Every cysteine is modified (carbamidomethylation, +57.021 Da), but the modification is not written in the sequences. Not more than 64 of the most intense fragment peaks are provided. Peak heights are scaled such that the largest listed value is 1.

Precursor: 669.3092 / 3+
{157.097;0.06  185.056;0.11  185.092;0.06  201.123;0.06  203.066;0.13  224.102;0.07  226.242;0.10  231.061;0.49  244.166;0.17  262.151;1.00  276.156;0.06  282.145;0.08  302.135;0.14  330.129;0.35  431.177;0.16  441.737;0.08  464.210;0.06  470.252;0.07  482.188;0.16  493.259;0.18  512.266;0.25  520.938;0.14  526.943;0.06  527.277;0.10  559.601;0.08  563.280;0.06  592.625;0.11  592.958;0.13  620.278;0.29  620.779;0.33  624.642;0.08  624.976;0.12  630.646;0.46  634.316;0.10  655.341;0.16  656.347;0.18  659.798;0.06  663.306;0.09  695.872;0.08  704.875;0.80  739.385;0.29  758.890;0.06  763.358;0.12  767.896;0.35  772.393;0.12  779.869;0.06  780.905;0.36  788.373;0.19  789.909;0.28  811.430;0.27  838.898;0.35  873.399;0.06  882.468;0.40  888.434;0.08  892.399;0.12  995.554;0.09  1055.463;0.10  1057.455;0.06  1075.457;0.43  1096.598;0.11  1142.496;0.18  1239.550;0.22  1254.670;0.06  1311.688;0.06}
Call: DDVTS(ph)PGGTTIAGVHELEK [50%]; alternatively DDVTS(ph)PGGTTIAGVHEIEK [50%]
Peak labels (first sequence): 157.097 [internal GV], 201.123 [internal VT], 203.066 [a2], 231.061 [b2], 276.156 [y2], 302.135 [a3], 330.129 [b3], 431.177 [b4], 441.737 [y8^2+], 559.601 [y16^3+], 592.625 [y17^3+], 592.958 [y17^3+ isotope], 655.341 [y5], 656.347 [y13^2+], 663.306 [precursor-H2O^3+], 695.872 [y14-H2O^2+], 704.875 [y14^2+], 739.385 [y15-H3PO4^2+], 788.373 [y15^2+], 789.909 [y16-H3PO4^2+], 811.430 [y7], 838.898 [y16^2+], 882.468 [y8], 888.434 [y17^2+], 995.554 [y9], 1096.598 [y10], 1254.670 [y12], 1311.688 [y13]

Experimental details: This sample is of Arabidopsis thaliana origin. The study tracks how the Arabidopsis phosphoproteome responds to abscisic acid over time in shoots and roots. Two-week-old wild-type Col-0 seedlings were treated with 50 µM ABA for 0, 15, 30 and 90 min, with three independent biological replicates per condition. Sample details: strain: Col-0; genotype: wild type; material: root; treatment: abscisic acid (ABA); dose: 50 µM; time: 0 min; extract: phosphopeptide enrichment (HAMMOC). Protein cleavage by trypsin. Instrument and fragmentation method: Q Exactive, HCD.